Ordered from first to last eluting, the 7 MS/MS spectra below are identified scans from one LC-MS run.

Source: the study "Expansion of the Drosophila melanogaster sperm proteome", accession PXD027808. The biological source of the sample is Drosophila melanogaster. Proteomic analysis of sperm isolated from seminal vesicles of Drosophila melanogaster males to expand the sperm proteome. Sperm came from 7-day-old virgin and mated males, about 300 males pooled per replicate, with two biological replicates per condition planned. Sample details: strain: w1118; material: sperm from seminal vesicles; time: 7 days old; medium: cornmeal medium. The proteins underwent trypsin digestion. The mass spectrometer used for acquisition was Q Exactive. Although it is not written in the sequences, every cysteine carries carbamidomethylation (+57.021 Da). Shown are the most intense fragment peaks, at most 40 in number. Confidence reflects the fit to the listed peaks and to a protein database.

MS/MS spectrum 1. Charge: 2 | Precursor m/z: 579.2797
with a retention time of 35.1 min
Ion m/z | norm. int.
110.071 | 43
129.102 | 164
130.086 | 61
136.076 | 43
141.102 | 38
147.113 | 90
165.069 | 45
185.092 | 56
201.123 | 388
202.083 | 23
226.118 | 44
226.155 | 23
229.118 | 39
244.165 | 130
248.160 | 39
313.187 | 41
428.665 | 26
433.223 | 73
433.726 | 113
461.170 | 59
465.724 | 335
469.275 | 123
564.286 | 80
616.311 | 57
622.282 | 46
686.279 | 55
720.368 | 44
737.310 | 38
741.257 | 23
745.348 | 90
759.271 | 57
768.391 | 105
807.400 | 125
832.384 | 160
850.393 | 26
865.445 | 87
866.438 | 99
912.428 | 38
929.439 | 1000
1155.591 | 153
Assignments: {"y(1)+ +K": 147.11, "y(2)+ +P": 244.17, "y(4)+ +PQ": 469.28, "y(5)+ +M(ox)": 616.31, "y(6)+ +E": 745.35, "y(7)+ +S": 832.38, "y(8)+ +P": 929.44, "b(2)+ +DI": 229.12, "y(1)-H2O+": 129.10, "y(1)-NH3+": 130.09, "y(2)-H2O+": 226.16, "y(7)-CH4SO+": 768.39, "y(8)-CH4SO+": 865.45, "b(8)-CH4SO+": 850.39, "a(2)+": 201.12, "int. PS": 185.09, "int. PQ": 226.12, "int. PSEM(ox)": 461.17, "int. PSEM(ox)PQ": 686.28}
Putative peptide: DIPSEM(ox)PQPK, high
PTMs: oxidation on M6; Backbone bonds with an ion: 7 of 9; Stretches of unproven order: D1-I2, P7-Q8

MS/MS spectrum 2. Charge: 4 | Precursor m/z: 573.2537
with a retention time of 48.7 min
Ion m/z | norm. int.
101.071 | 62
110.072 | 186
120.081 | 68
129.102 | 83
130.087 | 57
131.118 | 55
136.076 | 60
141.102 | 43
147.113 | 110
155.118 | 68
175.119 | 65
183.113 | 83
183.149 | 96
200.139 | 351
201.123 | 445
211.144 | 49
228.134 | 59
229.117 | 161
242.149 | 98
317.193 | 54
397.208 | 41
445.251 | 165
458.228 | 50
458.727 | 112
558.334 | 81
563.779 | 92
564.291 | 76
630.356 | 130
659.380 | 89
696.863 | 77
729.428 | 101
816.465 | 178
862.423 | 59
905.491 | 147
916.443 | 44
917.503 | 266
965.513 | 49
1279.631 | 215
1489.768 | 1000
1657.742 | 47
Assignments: {"y(1)+ +R": 175.12, "y(3)+ +AA": 317.19, "y(4)+ +Q": 445.25, "y(5)+ +I": 558.33, "y(6)+ +T": 659.38, "y(14)+": 1657.74, "imm. Q": 101.07, "imm. H": 110.07, "imm. F": 120.08, "imm. Y": 136.08}
Putative peptide: M(ox)NFSHGSHEYHCQTIQAAR, fairly high
PTMs: oxidation on M1; Backbone bonds with an ion: 6 of 18; Stretches of unproven order: M1-H5, G6-Q13

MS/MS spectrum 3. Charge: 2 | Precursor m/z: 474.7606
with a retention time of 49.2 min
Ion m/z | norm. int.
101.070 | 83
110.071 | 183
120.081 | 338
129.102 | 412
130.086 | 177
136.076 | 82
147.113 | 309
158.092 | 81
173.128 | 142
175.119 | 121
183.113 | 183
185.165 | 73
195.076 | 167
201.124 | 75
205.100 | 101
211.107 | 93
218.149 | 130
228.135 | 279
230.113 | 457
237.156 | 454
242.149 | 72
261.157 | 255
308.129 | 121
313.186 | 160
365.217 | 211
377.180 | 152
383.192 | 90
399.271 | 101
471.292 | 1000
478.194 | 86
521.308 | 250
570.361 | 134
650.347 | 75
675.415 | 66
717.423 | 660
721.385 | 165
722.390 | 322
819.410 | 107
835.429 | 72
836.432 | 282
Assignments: {"y(1)+ +K": 147.11, "y(2)+ +A": 218.15, "y(3)+ +F": 365.22, "y(5)+ +GV": 521.31, "y(5)++": 261.16, "y(6)+ +E": 650.35, "y(7)+ +A": 721.39, "y(8)+ +N": 835.43, "b(2)+ +LN": 228.14, "y(1)-H2O+": 129.10, "y(1)-NH3+": 130.09, "y(2)-NH3+": 201.12, "b(2)-NH3+": 211.11, "imm. F": 120.08}
Putative peptide: LNAEGVFAK, high
PTMs: none; Backbone bonds with an ion: 7 of 8; Stretches of unproven order: G5-V6
Probably co-isolated: TQFVPIGGK/2 at m/z 473.77, with b(2)+ 230.11, b(3)+ 377.18, y(5)+ 471.29, y(6)+ 570.36, y(7)+ 717.42

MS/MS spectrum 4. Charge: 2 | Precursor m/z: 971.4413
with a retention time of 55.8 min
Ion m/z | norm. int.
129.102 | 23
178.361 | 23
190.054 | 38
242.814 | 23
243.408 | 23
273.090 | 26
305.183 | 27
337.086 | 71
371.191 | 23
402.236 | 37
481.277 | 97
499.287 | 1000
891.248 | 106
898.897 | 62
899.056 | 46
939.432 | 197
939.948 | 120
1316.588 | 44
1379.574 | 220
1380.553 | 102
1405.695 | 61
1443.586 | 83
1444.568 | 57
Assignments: {"y(3)+ +SAK": 305.18, "y(4)+ +P": 402.24, "y(5)+ +P": 499.29, "y(12)+": 1405.70, "b(1)+ +(ac)-M(ox)": 190.05, "b(2)+ +M(ox)": 337.09, "b(11)+": 1443.59, "y(1)-H2O+": 129.10, "y(5)-H2O+": 481.28, "b(2)-CH4SO+": 273.09}
Putative peptide: (ac)-M(ox)M(ox)LSTYQHDYVPPSAK, fairly high
PTMs: acetylation on the N-terminus, oxidation on M1 and oxidation on M2; Backbone bonds with an ion: 6 of 15; Stretches of unproven order: L3-S4, T5-V11, S14-K16

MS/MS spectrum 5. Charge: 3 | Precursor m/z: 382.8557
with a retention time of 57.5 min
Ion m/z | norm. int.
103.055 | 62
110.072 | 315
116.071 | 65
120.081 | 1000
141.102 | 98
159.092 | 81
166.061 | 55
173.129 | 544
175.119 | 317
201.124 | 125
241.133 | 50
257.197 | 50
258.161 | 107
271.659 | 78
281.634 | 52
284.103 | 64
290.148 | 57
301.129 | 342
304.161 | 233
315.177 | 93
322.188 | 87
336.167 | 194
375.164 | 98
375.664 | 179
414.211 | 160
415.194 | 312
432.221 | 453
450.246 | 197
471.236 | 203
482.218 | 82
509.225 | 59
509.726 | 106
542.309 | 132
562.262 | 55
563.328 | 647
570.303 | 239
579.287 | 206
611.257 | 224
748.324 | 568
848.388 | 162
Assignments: {"y(1)+ +R": 175.12, "y(2)+ +F": 322.19, "y(3)+ +C": 482.22, "y(4)+ +E": 611.26, "y(5)+ +H": 748.32, "y(6)-H2O++": 415.19, "imm. H": 110.07, "imm. F": 120.08, "imm. W": 159.09}
Putative peptide: LWVHECFR, high
PTMs: only the fixed ones; Backbone bonds with an ion: 5 of 7; Stretches of unproven order: L1-V3
Probably co-isolated: YHLGVFQER/3 at m/z 383.53, with b(2)+ 301.13, y(2)+ 304.16, b(3)+ 414.21, y(3)+ 432.22, b(4)+ 471.24, b(5)+ 570.30, y(4)+ 579.29

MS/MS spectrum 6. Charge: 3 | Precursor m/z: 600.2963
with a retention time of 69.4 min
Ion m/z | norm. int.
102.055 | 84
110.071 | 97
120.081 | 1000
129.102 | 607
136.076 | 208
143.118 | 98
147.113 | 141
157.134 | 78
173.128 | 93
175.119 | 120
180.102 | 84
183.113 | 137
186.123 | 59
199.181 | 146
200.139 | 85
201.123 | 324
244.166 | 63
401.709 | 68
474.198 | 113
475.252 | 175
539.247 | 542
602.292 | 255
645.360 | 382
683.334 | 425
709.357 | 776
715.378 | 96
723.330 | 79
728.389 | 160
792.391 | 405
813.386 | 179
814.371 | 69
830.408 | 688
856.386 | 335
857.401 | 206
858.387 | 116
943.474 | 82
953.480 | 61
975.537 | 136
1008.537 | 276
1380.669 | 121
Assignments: {"y(1)+ +K": 147.11, "y(5)+": 539.25, "y(7)+ +GL": 709.36, "y(8)+ +M(ox)": 856.39, "b(6)+": 683.33, "b(7)+ +F": 830.41, "b(8)+ +L": 943.47, "y(1)-H2O+": 129.10, "y(5)-CH4SO+": 475.25, "y(8)-CH4SO+": 792.39, "b(7)-NH3+": 813.39, "a(2)+": 201.12, "int. PDNF": 474.20, "imm. F": 120.08}
Putative peptide: DIKPDNFLM(ox)GLGTM(ox)SK, fairly high
PTMs: oxidation on M9 and oxidation on M14; Backbone bonds with an ion: 6 of 15; Stretches of unproven order: D1-N6, G10-L11, G12-S15

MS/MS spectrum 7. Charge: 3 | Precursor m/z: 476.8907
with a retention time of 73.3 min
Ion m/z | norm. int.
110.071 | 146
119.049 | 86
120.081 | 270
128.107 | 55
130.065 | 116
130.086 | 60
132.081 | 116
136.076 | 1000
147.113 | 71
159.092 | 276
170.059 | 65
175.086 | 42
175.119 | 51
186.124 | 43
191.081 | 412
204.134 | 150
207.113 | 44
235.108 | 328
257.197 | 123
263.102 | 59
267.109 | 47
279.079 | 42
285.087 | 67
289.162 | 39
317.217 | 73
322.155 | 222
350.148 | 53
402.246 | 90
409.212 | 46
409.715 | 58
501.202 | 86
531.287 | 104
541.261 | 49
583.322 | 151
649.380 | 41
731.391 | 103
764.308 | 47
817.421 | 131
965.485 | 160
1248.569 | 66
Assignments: {"y(1)+ +K": 147.11, "y(2)+ +G": 204.13, "y(3)+ +I": 317.22, "y(5)+ +HE": 583.32, "y(7)+ +SF": 817.42, "y(7)++": 409.21, "b(2)+ +YW": 350.15, "y(1)-NH3+": 130.09, "y(2)-H2O+": 186.12, "y(10)-NH3+": 1248.57, "a(2)+": 322.16, "int. FS-CO": 207.11, "int. FS": 235.11, "int. DF": 263.10, "int. HE": 267.11, "imm. H": 110.07, "imm. F": 120.08, "imm. Y": 136.08, "imm. W": 159.09}
Putative peptide: YWDFSFHEIGK, high
PTMs: none; Backbone bonds with an ion: 6 of 10; Stretches of unproven order: Y1-W2, D3-F4, S5-F6, H7-E8